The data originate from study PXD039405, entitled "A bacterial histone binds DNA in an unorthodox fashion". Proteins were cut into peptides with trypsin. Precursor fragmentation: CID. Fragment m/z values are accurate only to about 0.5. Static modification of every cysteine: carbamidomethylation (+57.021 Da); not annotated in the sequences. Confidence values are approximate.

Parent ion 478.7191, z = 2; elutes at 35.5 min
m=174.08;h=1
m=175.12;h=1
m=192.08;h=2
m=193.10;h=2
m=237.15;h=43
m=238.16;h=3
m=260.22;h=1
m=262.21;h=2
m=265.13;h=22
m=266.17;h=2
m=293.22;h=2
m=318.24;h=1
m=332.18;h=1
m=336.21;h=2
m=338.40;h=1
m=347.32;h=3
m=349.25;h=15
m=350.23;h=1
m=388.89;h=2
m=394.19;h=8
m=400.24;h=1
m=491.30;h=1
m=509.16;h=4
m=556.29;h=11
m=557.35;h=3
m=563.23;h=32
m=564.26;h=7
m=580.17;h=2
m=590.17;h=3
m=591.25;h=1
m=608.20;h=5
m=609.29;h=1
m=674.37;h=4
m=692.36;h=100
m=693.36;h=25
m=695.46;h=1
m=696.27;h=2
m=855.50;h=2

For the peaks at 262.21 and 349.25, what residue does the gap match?
A residue mass of 87.03, that of serine (S), matches the observed gap of 87.04.

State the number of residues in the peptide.
A total of 8 residues.

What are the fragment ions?
a2 237.15, y2 262.21, b2 265.13, y3 349.25, y3 iso1 350.23, b3 394.19, b4 509.16, y5 563.23, y5 iso1 564.26, b5-18 590.17, b5-18 iso1 591.25, b5 608.20, b5 iso1 609.29, y6-18 674.37, y6 692.36, y6 iso1 693.36

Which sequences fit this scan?
#1 TYEDVSSR (confidence 0.99)